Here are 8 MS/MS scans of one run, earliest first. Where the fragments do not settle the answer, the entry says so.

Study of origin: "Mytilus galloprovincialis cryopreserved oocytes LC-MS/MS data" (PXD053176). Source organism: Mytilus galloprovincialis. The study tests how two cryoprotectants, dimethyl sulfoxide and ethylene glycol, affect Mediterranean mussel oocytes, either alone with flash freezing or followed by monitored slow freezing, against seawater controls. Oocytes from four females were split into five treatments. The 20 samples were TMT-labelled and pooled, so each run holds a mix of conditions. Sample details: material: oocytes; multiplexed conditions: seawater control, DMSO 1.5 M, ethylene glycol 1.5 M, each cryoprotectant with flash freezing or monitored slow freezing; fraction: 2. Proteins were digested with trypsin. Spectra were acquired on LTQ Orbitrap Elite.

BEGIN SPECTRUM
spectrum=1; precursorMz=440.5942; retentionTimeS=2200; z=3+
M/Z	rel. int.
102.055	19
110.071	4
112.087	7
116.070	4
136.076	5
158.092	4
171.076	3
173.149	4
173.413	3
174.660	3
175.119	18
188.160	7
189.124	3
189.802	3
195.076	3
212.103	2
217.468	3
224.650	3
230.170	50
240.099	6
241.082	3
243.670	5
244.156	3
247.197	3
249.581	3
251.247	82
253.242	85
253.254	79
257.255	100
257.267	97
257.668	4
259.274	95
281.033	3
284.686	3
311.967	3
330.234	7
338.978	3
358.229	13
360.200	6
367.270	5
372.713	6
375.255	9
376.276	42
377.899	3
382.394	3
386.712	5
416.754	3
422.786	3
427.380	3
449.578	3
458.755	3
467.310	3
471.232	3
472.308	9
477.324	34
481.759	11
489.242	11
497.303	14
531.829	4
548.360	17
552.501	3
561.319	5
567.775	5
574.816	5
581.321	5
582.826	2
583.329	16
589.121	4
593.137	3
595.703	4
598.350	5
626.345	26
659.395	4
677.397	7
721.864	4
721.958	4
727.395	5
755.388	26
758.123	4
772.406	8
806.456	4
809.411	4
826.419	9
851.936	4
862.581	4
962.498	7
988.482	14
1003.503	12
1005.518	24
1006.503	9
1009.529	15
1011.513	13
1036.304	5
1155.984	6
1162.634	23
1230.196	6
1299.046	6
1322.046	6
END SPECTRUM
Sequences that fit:
- [TMT6plex]-QREEATK[TMT6plex] | probable, 95%
Assignments: 102.055 imm(E); 112.087 imm(R-NH3); 230.170 tag ion; 257.668 b2++; 330.234 a1; 358.229 b1; 376.276 y1; 386.712 b4++; 477.324 y2; 497.303 b2-NH3; 548.360 y3; 626.345 b3-NH3; 659.395 y4-H2O; 677.397 y4; 755.388 b4-NH3; 826.419 b5-NH3

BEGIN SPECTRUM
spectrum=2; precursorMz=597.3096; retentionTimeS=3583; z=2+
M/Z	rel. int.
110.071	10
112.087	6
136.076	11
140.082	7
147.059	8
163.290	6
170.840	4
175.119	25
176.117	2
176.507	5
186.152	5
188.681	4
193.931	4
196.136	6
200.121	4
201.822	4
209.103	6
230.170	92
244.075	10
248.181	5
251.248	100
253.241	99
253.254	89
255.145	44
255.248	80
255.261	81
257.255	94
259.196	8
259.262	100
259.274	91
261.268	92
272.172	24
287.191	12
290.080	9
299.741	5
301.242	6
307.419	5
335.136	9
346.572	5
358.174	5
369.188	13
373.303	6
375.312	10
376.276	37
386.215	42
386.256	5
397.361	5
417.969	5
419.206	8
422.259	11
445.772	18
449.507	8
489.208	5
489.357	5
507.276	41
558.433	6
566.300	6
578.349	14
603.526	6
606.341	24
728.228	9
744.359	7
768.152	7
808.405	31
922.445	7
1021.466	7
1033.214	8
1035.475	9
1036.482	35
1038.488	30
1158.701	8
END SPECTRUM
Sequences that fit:
- [TMT6plex]-GYGVSDNPR | probable, 95%
Assignments: 112.087 imm(R-NH3); 136.076 imm(Y); 175.119 y1; 230.170 tag ion; 255.145 y2-NH3; 259.196 a1; 272.172 y2; 287.191 b1; 369.188 y3-NH3; 386.215 y3; 422.259 a2; 507.276 b3; 578.349 a4; 606.341 b4; 744.359 y7; 808.405 b6; 922.445 b7

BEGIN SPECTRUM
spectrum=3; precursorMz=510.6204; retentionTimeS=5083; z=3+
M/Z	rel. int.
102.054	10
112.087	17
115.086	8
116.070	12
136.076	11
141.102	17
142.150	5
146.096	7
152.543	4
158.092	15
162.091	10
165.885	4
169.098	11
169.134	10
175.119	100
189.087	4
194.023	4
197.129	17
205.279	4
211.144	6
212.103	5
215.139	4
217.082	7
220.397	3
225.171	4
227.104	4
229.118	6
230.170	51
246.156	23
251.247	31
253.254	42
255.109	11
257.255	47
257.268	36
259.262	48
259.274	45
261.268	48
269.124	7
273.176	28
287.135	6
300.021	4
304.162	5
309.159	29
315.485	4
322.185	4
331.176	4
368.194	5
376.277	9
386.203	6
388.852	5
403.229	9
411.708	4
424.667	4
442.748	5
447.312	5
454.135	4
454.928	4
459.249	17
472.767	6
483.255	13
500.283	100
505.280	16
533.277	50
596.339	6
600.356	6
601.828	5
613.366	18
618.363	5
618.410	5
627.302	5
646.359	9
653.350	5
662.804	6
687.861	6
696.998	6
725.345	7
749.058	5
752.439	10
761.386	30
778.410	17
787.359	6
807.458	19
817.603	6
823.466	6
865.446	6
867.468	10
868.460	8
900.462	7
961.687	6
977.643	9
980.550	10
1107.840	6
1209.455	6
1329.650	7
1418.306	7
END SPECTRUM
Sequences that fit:
- [TMT6plex]-SSELDRIPVER | confident, 99%
Assignments: 102.054 imm(E); 112.087 imm(R-NH3); 158.092 y1-NH3; 175.119 y1; 230.170 tag ion; 287.135 y2-NH3; 304.162 y2; 386.203 y3-NH3; 403.229 y3; 442.748 y7++; 459.249 b6++; 483.255 y4-NH3; 500.283 y4; 505.280 a3; 533.277 b3; 596.339 y5-NH3; 613.366 y5; 618.363 a4; 646.359 b4; 752.439 y6-NH3; 761.386 b5; 867.468 y7-NH3; 900.462 b6-NH3; 980.550 y8-NH3

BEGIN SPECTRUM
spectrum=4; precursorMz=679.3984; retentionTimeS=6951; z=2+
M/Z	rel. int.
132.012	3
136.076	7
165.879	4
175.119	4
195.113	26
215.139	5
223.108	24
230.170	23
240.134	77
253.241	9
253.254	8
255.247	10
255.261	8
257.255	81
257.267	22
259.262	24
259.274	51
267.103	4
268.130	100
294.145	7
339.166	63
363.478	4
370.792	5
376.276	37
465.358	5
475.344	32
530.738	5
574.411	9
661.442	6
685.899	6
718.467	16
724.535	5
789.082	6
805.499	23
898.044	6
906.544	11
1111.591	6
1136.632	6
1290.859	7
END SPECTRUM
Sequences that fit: unknown

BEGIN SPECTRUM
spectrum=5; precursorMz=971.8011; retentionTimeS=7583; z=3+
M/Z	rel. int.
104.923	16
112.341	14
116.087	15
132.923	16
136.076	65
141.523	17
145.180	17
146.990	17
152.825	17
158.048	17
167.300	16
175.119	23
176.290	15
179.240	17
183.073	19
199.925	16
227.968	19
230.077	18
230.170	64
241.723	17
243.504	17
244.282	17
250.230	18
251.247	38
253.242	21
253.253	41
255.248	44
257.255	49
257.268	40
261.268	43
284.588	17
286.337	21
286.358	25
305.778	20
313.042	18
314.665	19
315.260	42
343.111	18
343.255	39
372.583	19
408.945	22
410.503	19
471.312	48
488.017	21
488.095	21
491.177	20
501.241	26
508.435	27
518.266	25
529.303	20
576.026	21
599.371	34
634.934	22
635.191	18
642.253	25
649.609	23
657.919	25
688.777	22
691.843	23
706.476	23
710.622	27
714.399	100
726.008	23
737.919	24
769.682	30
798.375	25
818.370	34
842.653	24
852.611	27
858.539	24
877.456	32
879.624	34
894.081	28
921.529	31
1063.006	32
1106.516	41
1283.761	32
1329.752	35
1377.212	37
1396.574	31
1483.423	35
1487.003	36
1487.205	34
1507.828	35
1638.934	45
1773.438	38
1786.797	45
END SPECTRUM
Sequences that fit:
- [TMT6plex]-LQQDYDNQLTNYEQLNADQQSR | probable, 85%
Assignments: 136.076 imm(Y); 175.119 y1; 230.170 tag ion; 315.260 a1; 343.255 b1; 471.312 b2; 501.241 y4-NH3; 518.266 y4; 599.371 b3; 714.399 b4; 818.370 y7; 877.456 b5; 1106.516 b7

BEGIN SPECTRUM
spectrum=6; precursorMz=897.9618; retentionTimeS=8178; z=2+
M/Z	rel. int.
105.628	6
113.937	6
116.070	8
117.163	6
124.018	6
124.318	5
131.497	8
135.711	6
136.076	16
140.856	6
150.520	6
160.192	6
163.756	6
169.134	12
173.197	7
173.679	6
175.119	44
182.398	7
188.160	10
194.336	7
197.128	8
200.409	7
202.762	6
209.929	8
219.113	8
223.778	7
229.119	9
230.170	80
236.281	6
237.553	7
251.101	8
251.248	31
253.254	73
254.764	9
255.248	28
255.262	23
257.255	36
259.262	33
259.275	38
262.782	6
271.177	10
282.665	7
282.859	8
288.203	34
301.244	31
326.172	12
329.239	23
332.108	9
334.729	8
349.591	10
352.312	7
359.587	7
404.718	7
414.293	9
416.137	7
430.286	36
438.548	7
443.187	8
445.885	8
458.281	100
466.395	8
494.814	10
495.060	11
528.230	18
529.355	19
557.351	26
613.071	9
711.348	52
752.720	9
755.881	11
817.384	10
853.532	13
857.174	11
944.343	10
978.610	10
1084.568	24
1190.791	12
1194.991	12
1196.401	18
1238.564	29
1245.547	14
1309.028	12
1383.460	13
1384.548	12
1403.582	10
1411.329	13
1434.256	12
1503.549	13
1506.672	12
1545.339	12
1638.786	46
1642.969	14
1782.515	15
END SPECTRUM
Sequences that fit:
- [TMT6plex]-VEVPVESDYMEIR | likely, 75%
Assignments: 136.076 imm(Y); 175.119 y1; 230.170 tag ion; 271.177 y2-NH3; 288.203 y2; 301.244 a1; 326.172 int(EVP); 329.239 b1; 332.108 int(ESD); 430.286 a2; 458.281 b2; 528.230 int(PVESD); 529.355 a3; 557.351 b3; 711.348 y5; 1084.568 b8; 1238.564 y10

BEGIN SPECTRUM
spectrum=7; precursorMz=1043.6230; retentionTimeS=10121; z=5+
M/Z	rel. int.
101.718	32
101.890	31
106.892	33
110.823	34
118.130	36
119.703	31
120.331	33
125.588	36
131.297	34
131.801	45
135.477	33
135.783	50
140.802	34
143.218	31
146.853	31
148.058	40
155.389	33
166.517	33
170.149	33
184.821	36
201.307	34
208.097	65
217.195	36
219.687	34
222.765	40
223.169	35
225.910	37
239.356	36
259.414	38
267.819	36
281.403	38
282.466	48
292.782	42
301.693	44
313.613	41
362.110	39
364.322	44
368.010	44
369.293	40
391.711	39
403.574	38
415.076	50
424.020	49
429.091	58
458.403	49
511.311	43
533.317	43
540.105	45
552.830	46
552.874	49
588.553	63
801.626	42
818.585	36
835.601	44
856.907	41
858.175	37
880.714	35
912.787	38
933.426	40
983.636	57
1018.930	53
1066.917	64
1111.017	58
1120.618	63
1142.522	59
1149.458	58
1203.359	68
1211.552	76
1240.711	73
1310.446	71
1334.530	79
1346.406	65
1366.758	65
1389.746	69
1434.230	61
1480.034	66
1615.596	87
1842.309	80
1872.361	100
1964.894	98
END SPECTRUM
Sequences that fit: not identified

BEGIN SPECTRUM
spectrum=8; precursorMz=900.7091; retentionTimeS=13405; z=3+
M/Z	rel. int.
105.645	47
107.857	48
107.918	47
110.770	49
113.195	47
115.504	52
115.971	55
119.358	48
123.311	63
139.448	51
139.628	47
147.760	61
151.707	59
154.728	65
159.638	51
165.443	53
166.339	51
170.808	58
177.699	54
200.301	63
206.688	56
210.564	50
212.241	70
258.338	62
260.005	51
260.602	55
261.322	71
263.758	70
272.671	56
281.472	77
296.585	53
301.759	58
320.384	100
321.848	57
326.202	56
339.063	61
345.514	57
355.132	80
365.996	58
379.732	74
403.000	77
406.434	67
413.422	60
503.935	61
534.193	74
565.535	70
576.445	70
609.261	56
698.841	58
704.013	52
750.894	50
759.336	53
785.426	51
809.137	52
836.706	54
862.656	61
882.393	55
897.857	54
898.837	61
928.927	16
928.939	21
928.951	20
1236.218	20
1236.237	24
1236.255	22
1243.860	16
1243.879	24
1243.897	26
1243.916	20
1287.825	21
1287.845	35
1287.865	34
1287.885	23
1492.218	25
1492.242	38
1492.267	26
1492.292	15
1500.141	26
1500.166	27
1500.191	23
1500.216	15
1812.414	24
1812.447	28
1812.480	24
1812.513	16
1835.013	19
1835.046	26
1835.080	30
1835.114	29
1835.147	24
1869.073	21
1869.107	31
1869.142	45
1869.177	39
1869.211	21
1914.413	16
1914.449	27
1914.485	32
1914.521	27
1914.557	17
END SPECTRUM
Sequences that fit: unassigned